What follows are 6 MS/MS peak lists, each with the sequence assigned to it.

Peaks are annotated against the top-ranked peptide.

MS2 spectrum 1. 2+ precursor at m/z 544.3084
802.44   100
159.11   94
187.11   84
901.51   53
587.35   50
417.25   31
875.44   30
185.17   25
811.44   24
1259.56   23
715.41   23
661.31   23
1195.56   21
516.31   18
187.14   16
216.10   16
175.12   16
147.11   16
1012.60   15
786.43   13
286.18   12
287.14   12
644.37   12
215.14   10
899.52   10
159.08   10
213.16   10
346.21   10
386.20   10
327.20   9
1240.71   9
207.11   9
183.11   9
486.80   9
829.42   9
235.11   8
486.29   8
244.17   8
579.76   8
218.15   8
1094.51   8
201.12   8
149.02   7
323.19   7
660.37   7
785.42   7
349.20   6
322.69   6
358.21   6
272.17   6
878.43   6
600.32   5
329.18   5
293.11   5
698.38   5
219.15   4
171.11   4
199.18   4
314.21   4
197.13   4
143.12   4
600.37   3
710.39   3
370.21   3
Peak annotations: 143.12 -> internal AV-CO, 147.11 -> y1, 159.11 -> a2, 171.11 -> internal AV, 187.11 -> b2, 201.12 -> y2-NH3, 216.10 -> internal SQ, 218.15 -> y2, 286.18 -> b3, 287.14 -> internal SQA, 329.18 -> y3-NH3, 346.21 -> y3, 358.21 -> y7^2+, 370.21 -> internal QAVA, 386.20 -> internal VSQA, 417.25 -> y4, 516.31 -> y5, 587.35 -> y6, 698.38 -> y7-NH3, 715.41 -> y7, 802.44 -> y8, 901.51 -> y9
Candidates: {"SVVSQAVAQAK": "secure"}
Share of listed intensity explained: 57%

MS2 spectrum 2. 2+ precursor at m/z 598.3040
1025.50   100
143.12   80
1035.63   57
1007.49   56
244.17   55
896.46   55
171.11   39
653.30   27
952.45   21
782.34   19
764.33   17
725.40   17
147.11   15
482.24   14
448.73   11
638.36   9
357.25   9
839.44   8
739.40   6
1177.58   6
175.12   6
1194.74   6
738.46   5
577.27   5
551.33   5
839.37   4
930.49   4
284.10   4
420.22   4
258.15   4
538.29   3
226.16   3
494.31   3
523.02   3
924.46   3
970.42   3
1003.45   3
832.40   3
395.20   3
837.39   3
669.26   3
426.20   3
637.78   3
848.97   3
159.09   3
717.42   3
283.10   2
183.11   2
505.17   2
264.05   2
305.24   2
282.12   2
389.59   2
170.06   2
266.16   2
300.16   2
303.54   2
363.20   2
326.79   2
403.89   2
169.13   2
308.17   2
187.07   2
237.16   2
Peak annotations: 143.12 -> a2, 147.11 -> y1, 171.11 -> b2, 187.07 -> internal EG, 226.16 -> y2-H2O, 244.17 -> y2, 282.12 -> internal SGH, 300.16 -> b3, 308.17 -> internal GHL, 357.25 -> y3, 363.20 -> y7^2+, 395.20 -> internal SGHL, 420.22 -> y8^2+, 448.73 -> y9^2+, 494.31 -> y4, 551.33 -> y5, 638.36 -> y6, 725.40 -> y7, 839.37 -> b9, 839.44 -> y8, 896.46 -> y9, 952.45 -> b10, 1007.49 -> y10-H2O, 1025.50 -> y10
Candidates: {"GIEGNSSGHLPK": "secure"}
Share of listed intensity explained: 68%

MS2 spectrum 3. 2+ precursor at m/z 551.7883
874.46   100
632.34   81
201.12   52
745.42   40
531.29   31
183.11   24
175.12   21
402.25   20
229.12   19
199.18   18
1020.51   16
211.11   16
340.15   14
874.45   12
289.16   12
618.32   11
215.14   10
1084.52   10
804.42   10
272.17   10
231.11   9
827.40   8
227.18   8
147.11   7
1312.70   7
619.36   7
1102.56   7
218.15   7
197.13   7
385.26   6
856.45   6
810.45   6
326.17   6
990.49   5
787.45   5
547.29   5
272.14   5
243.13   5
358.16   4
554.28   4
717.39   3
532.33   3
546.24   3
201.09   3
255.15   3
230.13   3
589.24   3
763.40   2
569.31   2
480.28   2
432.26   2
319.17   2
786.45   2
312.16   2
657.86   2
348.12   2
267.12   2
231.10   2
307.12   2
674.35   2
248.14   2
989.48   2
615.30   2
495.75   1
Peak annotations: 175.12 -> y1, 197.13 -> internal LT-H2O, 201.12 -> a2, 211.11 -> b2-H2O, 215.14 -> internal LT, 229.12 -> b2, 231.10 -> internal TE, 243.13 -> internal EL, 272.14 -> y2-NH3, 289.16 -> y2, 340.15 -> b3-H2O, 358.16 -> b3, 402.25 -> y3, 531.29 -> y4, 554.28 -> b5-H2O, 615.30 -> y5-NH3, 632.34 -> y5, 745.42 -> y6, 856.45 -> y7-H2O, 874.46 -> y7
Candidates: {"EVELTEINR": "secure"}
Share of listed intensity explained: 64%

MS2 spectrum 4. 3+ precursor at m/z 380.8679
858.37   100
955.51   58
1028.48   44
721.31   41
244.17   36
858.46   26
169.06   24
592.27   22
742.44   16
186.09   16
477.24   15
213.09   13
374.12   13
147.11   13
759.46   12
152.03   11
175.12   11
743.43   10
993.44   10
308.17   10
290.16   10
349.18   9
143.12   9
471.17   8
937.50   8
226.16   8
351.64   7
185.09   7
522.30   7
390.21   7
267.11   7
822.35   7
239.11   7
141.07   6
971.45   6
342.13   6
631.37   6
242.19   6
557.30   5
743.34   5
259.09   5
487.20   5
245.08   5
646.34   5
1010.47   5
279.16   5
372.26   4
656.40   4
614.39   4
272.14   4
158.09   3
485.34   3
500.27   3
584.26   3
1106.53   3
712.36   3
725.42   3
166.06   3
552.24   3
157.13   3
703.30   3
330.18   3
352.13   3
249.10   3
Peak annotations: 147.11 -> y1, 158.09 -> a2, 169.06 -> b2-NH3, 186.09 -> b2, 226.16 -> y2-H2O, 244.17 -> y2, 342.13 -> internal PDE, 372.26 -> y3, 374.12 -> internal DEE, 471.17 -> internal PDEE, 485.34 -> y4, 487.20 -> internal DEEL, 500.27 -> internal EELK, 584.26 -> internal PDEEL, 614.39 -> y5, 712.36 -> internal PDEELK, 725.42 -> y6-H2O, 743.43 -> y6, 858.46 -> y7, 937.50 -> y8-H2O, 955.51 -> y8
Candidates: {"GQPDEELKPK": "secure"}
Share of listed intensity explained: 36%

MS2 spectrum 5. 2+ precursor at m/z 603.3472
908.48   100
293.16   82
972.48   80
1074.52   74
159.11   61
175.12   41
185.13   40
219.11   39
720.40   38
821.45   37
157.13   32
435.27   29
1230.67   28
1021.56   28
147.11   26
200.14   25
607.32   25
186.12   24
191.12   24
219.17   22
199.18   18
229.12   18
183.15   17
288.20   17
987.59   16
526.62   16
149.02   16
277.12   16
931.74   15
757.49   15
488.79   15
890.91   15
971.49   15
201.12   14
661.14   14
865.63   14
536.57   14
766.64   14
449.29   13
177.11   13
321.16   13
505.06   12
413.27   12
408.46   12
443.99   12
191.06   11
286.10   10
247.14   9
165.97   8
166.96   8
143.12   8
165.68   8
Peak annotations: 157.13 -> a2, 175.12 -> y1, 185.13 -> b2, 435.27 -> y3, 607.32 -> y5, 720.40 -> y6, 821.45 -> y7, 908.48 -> y8, 1021.56 -> y9
Candidates: {"LAISTLGDLFR": "secure"}
Share of listed intensity explained: 29%

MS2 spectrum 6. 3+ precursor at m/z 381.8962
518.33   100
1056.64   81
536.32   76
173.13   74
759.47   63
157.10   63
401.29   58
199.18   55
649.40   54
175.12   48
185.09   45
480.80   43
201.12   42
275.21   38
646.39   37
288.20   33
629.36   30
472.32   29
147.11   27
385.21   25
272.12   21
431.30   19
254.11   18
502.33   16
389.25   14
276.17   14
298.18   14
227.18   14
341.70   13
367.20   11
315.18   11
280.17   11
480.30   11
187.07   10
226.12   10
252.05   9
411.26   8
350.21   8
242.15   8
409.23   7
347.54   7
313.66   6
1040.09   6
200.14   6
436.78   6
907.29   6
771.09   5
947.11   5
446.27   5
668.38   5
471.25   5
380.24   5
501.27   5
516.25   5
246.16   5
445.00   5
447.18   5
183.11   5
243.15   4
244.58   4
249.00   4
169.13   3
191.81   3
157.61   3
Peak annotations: 147.11 -> y1, 157.10 -> a2, 173.13 -> internal SL-CO, 183.11 -> internal SL-H2O, 185.09 -> b2, 199.18 -> internal LL-CO, 201.12 -> internal SL, 227.18 -> internal LL, 242.15 -> internal LQ, 254.11 -> b3-H2O, 272.12 -> b3, 275.21 -> y2, 280.17 -> internal PSL-H2O, 298.18 -> internal PSL, 315.18 -> y6-NH3^2+, 367.20 -> b4-H2O, 380.24 -> y7^2+, 385.21 -> b4, 411.26 -> internal PSLL, 431.30 -> y4, 436.78 -> y8^2+, 480.30 -> y9^2+, 518.33 -> y5, 629.36 -> y6-NH3, 646.39 -> y6, 759.47 -> y7, 1056.64 -> y10
Candidates: {"SPSLLQSGVKK": "secure"}
Share of listed intensity explained: 61%

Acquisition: Sample origin: Mus musculus. Desthiobiotinylated in vitro transcribed RNA probes on streptavidin beads incubated with differentiated CAD or N2a cell lysate; eluates TCA-precipitated, microwave-assisted trypsin digestion; nanoAcquity UPLC with Q Exactive, HCD; MaxQuant label-free. Protease used: trypsin. The peptides were measured on Q Exactive HF. Fragment m/z values are singly charged equivalents where a charge could be assigned, and as recorded otherwise.